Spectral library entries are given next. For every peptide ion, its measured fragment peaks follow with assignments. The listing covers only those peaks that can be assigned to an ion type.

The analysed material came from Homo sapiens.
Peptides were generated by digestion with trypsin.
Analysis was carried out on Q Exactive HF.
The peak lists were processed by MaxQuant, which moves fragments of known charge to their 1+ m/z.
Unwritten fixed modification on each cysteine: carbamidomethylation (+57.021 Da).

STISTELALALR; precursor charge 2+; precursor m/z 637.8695
• Peak: 161.092 / 94 [a2]
• Peak: 171.076 / 75 [b2-18]
• Peak: 173.129 / 43 [IS-28 internal]
• Peak: 175.119 / 110 [y1]
• Peak: 183.113 / 18 [IS-18 internal]
• Peak: 187.144 / 49 [TI-28 internal]
• Peak: 189.087 / 192 [b2]
• Peak: 201.123 / 76 [IS internal]
• Peak: 215.139 / 35 [TI internal]
• Peak: 231.097 / 18 [TE internal]
• Peak: 256.166 / 33 [ALA internal]
• Peak: 284.160 / 240 [b3-18]
• Peak: 288.203 / 52 [y2]
• Peak: 302.171 / 36 [b3]
• Peak: 359.240 / 110 [y3]
• Peak: 371.193 / 36 [b4-18]
• Peak: 389.203 / 33 [b4]
• Peak: 472.324 / 140 [y4]
• Peak: 543.362 / 264 [y5]
• Peak: 656.446 / 326 [y6]
• Peak: 785.489 / 288 [y7]
• Peak: 868.526 / 67 [y8-18]
• Peak: 886.536 / 384 [y8]
• Peak: 955.556 / 45 [y9-18]
• Peak: 973.568 / 999 [y9]
• Peak: 1086.652 / 194 [y10]
Conf.: near certain